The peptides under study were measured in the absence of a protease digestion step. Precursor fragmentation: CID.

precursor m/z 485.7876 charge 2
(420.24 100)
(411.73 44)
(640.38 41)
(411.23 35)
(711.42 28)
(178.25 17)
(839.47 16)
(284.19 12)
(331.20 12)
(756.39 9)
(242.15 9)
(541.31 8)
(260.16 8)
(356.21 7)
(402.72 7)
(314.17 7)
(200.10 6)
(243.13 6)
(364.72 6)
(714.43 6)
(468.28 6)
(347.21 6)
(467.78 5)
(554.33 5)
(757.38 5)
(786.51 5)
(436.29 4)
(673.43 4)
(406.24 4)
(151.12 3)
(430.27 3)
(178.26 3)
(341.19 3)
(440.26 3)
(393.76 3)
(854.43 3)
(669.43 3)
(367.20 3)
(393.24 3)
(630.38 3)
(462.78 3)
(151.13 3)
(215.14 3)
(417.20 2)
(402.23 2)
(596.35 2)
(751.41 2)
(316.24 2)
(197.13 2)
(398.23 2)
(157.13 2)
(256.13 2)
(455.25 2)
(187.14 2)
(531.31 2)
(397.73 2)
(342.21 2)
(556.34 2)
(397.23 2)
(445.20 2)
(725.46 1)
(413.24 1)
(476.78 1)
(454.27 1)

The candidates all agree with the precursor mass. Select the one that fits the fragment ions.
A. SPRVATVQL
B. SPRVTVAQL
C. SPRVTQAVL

B, peptide SPRVTVAQL. Matched b and y ions: 9 for A, 13 for B and 8 for C.

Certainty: near certain
Annotated peaks: 260.16 -> y2 +QL; 331.20 -> y3 +A; 430.27 -> y4 +V; 531.31 -> y5 +T; 630.38 -> y6 +V; 341.19 -> b3 +SPR; 440.26 -> b4 +V; 541.31 -> b5 +T; 640.38 -> b6 +V; 711.42 -> b7 +A; 356.21 -> b7 2+; 839.47 -> b8 +Q; 420.24 -> b8 2+; 242.15 -> y2-H2O; 243.13 -> y2-NH3; 314.17 -> y3-NH3; 413.24 -> y4-NH3; 347.21 -> b7-H2O 2+; 411.23 -> b8-H2O 2+; 411.73 -> b8-NH3 2+; 200.10 -> internal AQ